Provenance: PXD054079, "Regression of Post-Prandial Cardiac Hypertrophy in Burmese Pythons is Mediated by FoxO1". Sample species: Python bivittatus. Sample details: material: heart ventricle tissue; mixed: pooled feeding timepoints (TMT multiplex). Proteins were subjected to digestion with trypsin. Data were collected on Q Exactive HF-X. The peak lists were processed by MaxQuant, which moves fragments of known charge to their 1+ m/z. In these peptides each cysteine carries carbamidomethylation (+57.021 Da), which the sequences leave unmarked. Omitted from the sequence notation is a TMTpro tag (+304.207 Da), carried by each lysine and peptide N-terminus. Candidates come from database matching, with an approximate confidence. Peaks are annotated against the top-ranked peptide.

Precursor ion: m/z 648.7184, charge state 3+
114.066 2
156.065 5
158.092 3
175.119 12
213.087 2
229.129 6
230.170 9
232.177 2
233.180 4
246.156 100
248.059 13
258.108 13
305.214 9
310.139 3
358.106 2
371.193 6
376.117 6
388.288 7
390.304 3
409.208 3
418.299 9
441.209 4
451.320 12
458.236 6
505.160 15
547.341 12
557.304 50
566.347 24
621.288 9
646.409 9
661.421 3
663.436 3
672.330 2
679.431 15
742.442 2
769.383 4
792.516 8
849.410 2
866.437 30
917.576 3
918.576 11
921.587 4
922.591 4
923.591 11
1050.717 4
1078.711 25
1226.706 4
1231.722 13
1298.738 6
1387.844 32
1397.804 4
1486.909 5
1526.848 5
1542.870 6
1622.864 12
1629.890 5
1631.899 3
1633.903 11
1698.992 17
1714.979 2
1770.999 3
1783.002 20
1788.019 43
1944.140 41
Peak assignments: {"158.092": "y1-NH3", "175.119": "y1", "213.087": "internal PD", "229.129": "y2-NH3", "246.156": "y2", "305.214": "intact tag", "310.139": "internal PPD", "390.304": "a1", "409.208": "internal PPDV", "418.299": "b1", "441.209": "y4-NH3", "458.236": "y4", "547.341": "b2", "557.304": "y5", "621.288": "internal PPDVPD", "646.409": "b3", "661.421": "internal EVK", "672.330": "y6", "742.442": "internal KPPD", "769.383": "y7", "849.410": "y8-NH3", "866.437": "y8", "1050.717": "a4", "1078.711": "b4", "1298.738": "y9", "1387.844": "b7", "1397.804": "y10", "1486.909": "b8", "1526.848": "y11", "1698.992": "b10", "1944.140": "prec"}
Call: LEVKPPDVPDAR (0.99)
Modified residues: only the fixed ones
Share of listed intensity explained: 58%
Bond coverage: 10 of 11
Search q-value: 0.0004
Protein match: Titin (TTN, A0A9F5I8Y1)
Protein positions: 8480-8491
Organism: Python bivittatus
Stretches of unproven order: P9-D10